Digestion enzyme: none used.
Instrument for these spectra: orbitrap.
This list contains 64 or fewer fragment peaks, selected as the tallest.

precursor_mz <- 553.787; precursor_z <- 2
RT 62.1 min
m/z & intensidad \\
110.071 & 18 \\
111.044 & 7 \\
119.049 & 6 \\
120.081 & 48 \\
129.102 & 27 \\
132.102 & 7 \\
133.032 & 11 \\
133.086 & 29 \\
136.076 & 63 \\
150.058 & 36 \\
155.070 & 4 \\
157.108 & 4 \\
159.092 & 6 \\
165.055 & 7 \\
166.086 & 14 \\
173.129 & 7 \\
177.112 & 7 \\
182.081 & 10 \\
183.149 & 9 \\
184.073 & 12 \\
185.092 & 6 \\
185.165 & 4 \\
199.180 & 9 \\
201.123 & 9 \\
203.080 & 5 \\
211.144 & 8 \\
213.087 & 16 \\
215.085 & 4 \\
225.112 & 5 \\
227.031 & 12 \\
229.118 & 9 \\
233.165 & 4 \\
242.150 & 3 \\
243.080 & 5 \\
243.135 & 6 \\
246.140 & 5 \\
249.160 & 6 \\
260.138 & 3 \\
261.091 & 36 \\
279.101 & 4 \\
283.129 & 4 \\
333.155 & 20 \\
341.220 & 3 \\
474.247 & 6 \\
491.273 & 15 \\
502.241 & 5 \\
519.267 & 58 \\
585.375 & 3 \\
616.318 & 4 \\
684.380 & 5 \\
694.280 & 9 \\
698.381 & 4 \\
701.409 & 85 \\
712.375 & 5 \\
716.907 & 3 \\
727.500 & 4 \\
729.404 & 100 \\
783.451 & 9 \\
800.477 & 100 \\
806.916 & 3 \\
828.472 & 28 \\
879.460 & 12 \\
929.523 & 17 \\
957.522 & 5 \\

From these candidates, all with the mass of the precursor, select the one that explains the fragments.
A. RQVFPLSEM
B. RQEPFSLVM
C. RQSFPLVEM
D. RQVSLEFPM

Which one? C, RQSFPLVEM.

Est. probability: 99%
Peak labels: {"150.058": "y1", "279.101": "y2", "519.267": "b4", "260.138": "b4^2", "616.318": "b5", "729.404": "b6", "828.472": "b7", "957.522": "b8", "261.091": "y2-18", "502.241": "b4-17", "712.375": "b6-17", "491.273": "a4", "701.409": "a6", "800.477": "a7", "929.523": "a8", "120.081": "imm F"}